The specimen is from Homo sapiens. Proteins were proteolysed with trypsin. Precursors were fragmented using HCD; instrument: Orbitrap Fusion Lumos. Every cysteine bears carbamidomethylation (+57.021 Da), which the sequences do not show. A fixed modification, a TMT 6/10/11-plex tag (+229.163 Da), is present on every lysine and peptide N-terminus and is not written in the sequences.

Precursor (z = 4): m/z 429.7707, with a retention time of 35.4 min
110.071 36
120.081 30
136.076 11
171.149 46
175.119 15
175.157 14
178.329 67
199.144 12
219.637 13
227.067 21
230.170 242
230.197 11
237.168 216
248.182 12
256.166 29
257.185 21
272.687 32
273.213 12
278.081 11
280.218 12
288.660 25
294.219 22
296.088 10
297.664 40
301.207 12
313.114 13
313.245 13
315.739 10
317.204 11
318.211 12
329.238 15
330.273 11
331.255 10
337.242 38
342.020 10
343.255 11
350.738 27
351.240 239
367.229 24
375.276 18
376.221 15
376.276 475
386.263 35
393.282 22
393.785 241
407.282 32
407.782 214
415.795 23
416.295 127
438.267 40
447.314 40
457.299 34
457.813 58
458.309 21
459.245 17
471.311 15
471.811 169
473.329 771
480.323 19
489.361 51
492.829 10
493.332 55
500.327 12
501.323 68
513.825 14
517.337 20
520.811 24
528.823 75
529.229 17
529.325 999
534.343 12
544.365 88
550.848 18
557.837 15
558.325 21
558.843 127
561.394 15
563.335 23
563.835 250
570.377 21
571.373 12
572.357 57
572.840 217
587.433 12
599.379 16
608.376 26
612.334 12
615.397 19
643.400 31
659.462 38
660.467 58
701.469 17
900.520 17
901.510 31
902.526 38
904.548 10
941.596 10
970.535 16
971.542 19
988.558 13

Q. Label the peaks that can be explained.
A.
- 376.276: y1+
- 473.329: y2+
- 237.168: y2++
- 587.433: b1+
- 294.219: b1++
- 701.469: b2+
- 351.240: b2++
- 407.782: b3++
- 471.811: b4++
- 529.325: b5++
- 572.840: b6++
- 520.811: b5-NH3++
- 563.835: b6-H2O++
- 230.170: whole tag

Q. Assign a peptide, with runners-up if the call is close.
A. KNIQDSVPK
How sure: very strong, 99%

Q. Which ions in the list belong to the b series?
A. b1, b2, b3, b4, b5 and b6.